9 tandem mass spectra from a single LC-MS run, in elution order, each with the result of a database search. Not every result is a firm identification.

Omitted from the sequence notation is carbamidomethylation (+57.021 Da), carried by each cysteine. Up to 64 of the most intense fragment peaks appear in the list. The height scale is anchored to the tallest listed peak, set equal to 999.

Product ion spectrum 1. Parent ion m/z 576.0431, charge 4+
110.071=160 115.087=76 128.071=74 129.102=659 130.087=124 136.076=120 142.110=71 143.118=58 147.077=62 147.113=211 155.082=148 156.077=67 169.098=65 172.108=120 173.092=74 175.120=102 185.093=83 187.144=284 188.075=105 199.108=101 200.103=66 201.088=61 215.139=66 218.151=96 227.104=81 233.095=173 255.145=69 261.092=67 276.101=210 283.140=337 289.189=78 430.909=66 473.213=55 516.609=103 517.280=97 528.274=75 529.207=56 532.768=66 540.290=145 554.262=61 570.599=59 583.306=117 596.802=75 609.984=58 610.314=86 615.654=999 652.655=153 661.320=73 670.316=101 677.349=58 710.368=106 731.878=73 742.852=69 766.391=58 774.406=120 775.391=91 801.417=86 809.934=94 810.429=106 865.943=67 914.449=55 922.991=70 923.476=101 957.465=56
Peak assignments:
y1+ +R	175.120
y3++ +PA	172.108
y13+++	430.909
y16++ +GAE	774.406
y16+++	516.609
y17++ +A	809.934
y17+++	540.290
y18+++ +E	583.306
y19++ +P	922.991
y19+++	615.654
y21+++ +GQ	677.349
b6+	554.262
y17-NH3++	801.417
y18-NH3++	865.943
y19-NH3++	914.449
a2+	147.077
int AGA	200.103
int PGQ	283.140
y17++ iso1	810.429
Candidate: SSPGQPEAGAEGAQGRPGRPAPAR
Est. probability: 0.70
Runners-up: ANRGATRPNGPNTGNKICQFK 0.10; none of these 0.20
Different peptides fit this precursor.

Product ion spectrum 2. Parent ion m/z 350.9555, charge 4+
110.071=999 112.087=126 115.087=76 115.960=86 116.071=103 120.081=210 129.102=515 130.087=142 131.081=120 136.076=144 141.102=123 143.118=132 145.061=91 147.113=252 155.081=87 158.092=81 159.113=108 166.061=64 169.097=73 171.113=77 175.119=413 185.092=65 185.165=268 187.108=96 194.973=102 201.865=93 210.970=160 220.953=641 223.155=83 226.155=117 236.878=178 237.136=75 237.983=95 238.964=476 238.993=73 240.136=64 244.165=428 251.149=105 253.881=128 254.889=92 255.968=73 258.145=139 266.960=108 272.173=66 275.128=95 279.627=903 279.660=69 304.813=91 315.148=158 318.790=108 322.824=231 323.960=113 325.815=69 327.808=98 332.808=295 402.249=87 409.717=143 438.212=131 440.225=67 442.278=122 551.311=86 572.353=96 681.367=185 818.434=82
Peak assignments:
y1+ +K	147.113
y2+ +P	244.165
y6+	681.367
y7++ +H	409.717
y10++ +GII	551.311
y1-H2O+	129.102
y1-NH3+	130.087
y2-H2O+	226.155
a2+	185.165
int SGI-H2O	240.136
int SGI	258.145
int HTQA	438.212
imm. H	110.071
Candidate: IVSGIIHHTQAPK
Est. probability: 0.90
Modifications: none
Formula: C63H105N19O17
Explained intensity: 32%

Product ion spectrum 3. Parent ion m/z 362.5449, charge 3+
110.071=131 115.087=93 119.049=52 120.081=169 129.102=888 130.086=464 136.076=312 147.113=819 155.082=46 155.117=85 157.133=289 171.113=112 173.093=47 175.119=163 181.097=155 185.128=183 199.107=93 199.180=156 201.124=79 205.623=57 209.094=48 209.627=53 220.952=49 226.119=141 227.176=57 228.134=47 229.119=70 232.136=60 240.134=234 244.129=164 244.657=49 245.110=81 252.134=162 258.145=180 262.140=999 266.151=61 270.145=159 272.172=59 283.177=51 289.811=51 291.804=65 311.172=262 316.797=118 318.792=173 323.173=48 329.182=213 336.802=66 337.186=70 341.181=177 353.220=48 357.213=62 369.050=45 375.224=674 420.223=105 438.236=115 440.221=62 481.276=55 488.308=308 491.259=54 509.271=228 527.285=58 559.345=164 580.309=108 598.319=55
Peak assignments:
y1+ +K	147.113
y2+ +D	262.140
y3+ +L	375.224
y4+ +L	488.308
y4++	244.657
y5+ +A	559.345
b2+ +EK	258.145
b5+ +PTA	527.285
b6+ +A	598.319
y1-H2O+	129.102
y1-NH3+	130.086
y2-H2O+	244.129
y2-NH3+	245.110
y3-H2O+	357.213
b2-H2O+	240.134
b3-H2O+	337.186
b4-H2O+	438.236
b5-H2O+	509.271
b6-H2O+	580.309
int TA-H2O	155.082
int AL-CO	157.133
int PT-CO	171.113
int TA	173.093
int PT-H2O	181.097
int AL	185.128
int PT	199.107
int LL-CO	199.180
int LD-CO	201.124
int LL	227.176
int LD	229.119
int PTA-H2O	252.134
int PTA	270.145
int PTAA	341.181
Candidate: EKPTAALLDK
Est. probability: 0.99
Modifications: none
Formula: C48H84N12O16
Explained intensity: 71%

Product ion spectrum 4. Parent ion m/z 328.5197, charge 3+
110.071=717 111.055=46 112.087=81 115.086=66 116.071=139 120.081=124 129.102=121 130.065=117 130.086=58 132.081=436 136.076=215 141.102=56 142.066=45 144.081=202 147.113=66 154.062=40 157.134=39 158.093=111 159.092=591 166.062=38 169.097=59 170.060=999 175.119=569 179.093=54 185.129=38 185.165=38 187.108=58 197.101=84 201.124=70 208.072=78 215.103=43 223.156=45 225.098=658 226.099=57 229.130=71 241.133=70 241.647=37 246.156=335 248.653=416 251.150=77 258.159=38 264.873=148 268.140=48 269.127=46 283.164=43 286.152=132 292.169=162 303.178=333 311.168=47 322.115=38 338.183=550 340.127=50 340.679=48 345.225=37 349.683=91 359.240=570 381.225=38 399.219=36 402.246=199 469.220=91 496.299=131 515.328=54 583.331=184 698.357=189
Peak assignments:
y1+ +R	175.119
y2+ +Q	303.178
y3+ +V	402.246
y4+ +L	515.328
b2+ +SH	225.098
b3+ +I	338.183
b4+ +M	469.220
y1-NH3+	158.093
y2-NH3+	286.152
a2+	197.101
imm. H	110.071
imm. R-NH3	112.087
Candidate: SHIMLVQR
Est. probability: 0.99
Modifications: none
Formula: C42H74N14O11S
Explained intensity: 34%

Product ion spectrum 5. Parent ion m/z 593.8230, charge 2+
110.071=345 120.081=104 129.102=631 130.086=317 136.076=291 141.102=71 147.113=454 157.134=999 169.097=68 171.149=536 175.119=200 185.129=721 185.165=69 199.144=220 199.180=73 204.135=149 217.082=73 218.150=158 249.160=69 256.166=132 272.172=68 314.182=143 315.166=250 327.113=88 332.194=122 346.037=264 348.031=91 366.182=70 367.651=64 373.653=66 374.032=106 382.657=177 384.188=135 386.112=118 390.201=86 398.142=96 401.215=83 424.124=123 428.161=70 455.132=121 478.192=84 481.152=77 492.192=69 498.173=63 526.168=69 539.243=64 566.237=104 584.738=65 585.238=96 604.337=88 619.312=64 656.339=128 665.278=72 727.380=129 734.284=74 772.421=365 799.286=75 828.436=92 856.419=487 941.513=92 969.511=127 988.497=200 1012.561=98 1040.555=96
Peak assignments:
y1+ +K	147.113
y3+ +NE	390.201
y5+ +TL	604.337
y7+ +PA	772.421
y9+ +SE	988.497
b2+ +VV	199.144
y1-H2O+	129.102
y1-NH3+	130.086
a2+	171.149
Candidate: VVSEPATLNEK
Est. probability: 0.90
Modifications: none
Formula: C51H87N13O19
Explained intensity: 27%

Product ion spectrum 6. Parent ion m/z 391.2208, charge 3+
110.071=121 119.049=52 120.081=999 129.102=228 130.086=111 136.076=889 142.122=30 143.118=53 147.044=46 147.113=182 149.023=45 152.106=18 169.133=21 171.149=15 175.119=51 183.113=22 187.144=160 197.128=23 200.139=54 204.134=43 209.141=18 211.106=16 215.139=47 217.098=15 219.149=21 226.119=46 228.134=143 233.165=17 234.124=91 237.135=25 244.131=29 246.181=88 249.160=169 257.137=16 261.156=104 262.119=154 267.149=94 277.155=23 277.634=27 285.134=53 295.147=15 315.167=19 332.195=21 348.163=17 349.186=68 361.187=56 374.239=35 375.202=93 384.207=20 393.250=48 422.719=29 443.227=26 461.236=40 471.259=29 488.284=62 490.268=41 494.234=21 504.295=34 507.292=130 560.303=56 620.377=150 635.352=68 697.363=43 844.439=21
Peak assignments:
y1+ +K	147.113
y2+ +G	204.134
y3+ +Q	332.195
y4+ +E	461.236
y5+ +V	560.303
y6+ +H	697.363
y6++	349.186
y7+ +F	844.439
y7++	422.719
b2+ +LT	215.139
y1-H2O+	129.102
y1-NH3+	130.086
y3-NH3+	315.167
y4-H2O+	443.227
b2-H2O+	197.128
a2+	187.144
int HVEQ	494.234
imm. H	110.071
imm. F	120.081
Candidate: LTLFHVEQGK
Est. probability: 0.99
Modifications: none
Formula: C54H86N14O15
Explained intensity: 41%

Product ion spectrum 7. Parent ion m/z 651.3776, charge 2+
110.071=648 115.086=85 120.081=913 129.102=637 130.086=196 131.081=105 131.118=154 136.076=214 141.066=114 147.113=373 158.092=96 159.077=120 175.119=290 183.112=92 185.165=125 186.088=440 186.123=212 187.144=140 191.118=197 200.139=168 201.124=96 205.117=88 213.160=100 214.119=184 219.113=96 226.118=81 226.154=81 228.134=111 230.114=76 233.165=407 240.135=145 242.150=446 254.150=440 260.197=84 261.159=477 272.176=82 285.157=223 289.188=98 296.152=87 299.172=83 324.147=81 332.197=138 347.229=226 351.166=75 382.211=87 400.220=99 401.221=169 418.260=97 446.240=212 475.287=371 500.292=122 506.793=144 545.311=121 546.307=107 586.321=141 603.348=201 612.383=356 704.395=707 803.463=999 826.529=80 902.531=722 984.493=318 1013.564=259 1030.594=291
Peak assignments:
y1+ +K	147.113
y2+ +L	260.197
y3+ +S	347.229
y5+ +GA	475.287
y6+ +Q	603.348
y7+ +T	704.395
y8+ +V	803.463
y9+ +V	902.531
y10+ +Q	1030.594
b2+ +GT	159.077
b4+ +IQ	400.220
y1-H2O+	129.102
y1-NH3+	130.086
y6-NH3+	586.321
y10-NH3+	1013.564
y10-H2O++	506.793
b2-H2O+	141.066
b3-H2O+	254.150
b4-H2O+	382.211
a2+	131.081
Candidate: GTIQVVTQGASLK
Est. probability: 0.99
Modifications: none
Formula: C56H100N16O19
Explained intensity: 42%

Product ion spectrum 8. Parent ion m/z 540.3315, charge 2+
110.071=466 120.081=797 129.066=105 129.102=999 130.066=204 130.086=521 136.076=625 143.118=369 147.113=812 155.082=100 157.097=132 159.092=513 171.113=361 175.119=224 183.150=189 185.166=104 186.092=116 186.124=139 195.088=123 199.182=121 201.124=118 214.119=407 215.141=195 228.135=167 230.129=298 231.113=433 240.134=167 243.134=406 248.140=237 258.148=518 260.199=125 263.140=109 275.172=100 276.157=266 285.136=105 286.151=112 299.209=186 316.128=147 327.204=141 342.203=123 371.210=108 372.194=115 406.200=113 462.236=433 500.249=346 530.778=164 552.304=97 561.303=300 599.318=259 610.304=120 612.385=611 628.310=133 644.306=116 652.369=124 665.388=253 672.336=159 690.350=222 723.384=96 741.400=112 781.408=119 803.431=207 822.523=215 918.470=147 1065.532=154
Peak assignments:
y1+ +R	175.119
y5+	612.385
y7+ +PI	822.523
b2+ +GI	171.113
b3+ +S	258.148
b3-H2O+	240.134
a2+	143.118
Candidate: GISPIPINLR
Est. probability: 0.90
Modifications: none
Formula: C49H86N14O13
Explained intensity: 15%
Likely also present: QFLEVWEK (2+, m/z 539.78): y1+ 147.113, y2+ 276.157, y3+ 462.236, y4+ 561.303, y5+ 690.350, y6+ 803.431

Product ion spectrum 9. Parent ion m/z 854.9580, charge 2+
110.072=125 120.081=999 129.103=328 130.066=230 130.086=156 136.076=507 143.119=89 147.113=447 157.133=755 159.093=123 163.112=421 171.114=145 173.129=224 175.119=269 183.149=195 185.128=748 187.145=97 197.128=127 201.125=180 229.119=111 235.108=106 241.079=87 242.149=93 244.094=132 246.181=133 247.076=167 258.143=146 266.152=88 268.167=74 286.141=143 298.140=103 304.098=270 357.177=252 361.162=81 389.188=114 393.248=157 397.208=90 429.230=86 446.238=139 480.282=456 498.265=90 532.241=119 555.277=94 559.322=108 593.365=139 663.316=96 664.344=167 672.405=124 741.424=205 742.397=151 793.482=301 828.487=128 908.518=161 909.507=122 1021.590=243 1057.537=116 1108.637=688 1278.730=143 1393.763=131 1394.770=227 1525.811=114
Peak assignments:
y1+ +K	147.113
y2+ +V	246.181
y3+ +F	393.248
y4+ +S	480.282
y5+ +L	593.365
y7+ +SL	793.482
y8+ +D	908.518
y9+ +L	1021.590
y10+ +S	1108.637
y12+ +GL	1278.730
y13+ +D	1393.763
b2+ +AL	185.128
y1-H2O+	129.103
y1-NH3+	130.086
a2+	157.133
int GL-CO	143.119
int GL	171.114
int LS-CO	173.129
int LS	201.125
int LD	229.119
int SF	235.108
int MD	247.076
int GLS	258.143
int DGL	286.141
int MDG	304.098
imm. F	120.081
Candidate: ALMDGLSLDSLLSFVK
Est. probability: 0.90
Modifications: none
Formula: C77H129N17O24S
Explained intensity: 59%

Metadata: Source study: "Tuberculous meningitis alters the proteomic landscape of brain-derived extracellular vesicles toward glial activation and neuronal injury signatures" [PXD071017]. Sample species: Oryctolagus cuniculus. Conditions of this sample: material: brain-derived extracellular vesicles. Proteolytic enzyme: trypsin. The mass spectrometer used for acquisition was Orbitrap Exploris 240.